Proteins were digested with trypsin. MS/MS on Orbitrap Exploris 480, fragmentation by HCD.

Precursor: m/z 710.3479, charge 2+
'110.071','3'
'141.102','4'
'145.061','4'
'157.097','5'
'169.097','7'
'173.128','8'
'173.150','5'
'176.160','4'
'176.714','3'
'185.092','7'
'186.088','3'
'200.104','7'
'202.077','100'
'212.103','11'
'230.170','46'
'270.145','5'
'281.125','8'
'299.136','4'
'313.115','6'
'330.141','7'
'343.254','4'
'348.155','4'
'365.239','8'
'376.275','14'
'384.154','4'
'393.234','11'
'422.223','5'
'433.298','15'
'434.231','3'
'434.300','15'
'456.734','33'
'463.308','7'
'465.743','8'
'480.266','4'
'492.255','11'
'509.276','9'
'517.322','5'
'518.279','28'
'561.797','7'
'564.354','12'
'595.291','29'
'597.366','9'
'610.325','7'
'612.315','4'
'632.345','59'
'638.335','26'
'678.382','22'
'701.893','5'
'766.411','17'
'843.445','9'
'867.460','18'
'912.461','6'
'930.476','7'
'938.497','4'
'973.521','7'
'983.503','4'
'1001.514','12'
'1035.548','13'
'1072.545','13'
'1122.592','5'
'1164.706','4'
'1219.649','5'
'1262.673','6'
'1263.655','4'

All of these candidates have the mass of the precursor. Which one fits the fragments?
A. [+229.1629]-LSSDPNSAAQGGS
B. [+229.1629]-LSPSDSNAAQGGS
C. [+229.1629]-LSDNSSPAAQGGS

Choice A ([+229.1629]-LSSDPNSAAQGGS). Compare the matched b and y ions: 8 for A, 5 for B and 5 for C.

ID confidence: very high
What each peak is:
- 348.155: y4
- 343.254: b1 +[+229.1629]-L
- 517.322: b3 +SS
- 632.345: b4 +D
- 843.445: b6 +PN
- 930.476: b7 +S
- 1001.514: b8 +A
- 1072.545: b9 +A
- 145.061: y2-H2O
- 330.141: y4-H2O
- 912.461: b7-H2O
- 983.503: b8-H2O
- 973.521: a8
- 230.170: cleaved tag